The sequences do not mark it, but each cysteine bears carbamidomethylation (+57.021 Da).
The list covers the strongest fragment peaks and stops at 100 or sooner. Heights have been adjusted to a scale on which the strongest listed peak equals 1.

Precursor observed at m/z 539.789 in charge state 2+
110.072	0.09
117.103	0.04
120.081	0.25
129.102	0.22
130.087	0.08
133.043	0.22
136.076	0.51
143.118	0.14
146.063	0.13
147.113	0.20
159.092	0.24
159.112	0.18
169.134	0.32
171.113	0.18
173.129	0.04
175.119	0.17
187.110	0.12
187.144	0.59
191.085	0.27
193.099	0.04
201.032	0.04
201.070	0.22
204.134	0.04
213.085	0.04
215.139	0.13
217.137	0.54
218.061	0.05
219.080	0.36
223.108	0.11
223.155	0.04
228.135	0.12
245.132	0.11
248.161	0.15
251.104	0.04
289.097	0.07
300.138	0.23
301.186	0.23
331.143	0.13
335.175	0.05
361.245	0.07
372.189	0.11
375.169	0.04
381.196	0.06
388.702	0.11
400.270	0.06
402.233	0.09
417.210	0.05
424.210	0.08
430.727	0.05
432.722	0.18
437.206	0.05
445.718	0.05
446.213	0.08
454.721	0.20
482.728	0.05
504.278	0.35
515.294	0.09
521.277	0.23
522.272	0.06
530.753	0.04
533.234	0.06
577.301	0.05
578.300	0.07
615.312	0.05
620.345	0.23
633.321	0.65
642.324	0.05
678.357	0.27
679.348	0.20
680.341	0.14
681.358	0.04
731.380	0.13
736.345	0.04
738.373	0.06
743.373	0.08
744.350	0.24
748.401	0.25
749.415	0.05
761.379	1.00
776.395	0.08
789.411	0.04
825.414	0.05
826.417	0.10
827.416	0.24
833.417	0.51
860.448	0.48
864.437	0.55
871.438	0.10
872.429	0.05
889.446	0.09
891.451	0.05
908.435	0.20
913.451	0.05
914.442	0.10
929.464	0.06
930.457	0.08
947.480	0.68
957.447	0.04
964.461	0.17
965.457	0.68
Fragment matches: 129.102 -> y1-H2O; 130.087 -> y1-NH3; 136.076 -> Imm-Y; 147.113 -> y1; 159.092 -> Imm-W; 187.144 -> a2; 215.139 -> b2; 400.270 -> y3; 424.210 -> y6-NH3^2+; 432.722 -> y6^2+; 515.294 -> y4; 678.357 -> y5; 864.437 -> y6
What it could be:
1. TLWYDRPK (strong)
Calculated monoisotopic mass: 1077.5607 Da
Residues whose order the peaks leave open: T1-L2, R6-P7

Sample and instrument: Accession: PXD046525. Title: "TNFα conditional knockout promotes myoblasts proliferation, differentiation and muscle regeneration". Organism: Mus musculus. The sample: material: primary myoblasts; genotype: floxed control (Tnf flox); time: 2 days differentiation; extract: cytoplasmic protein fraction. The digestion used trypsin. The mass spectrometer used was Orbitrap Exploris 480, with HCD as the fragmentation method.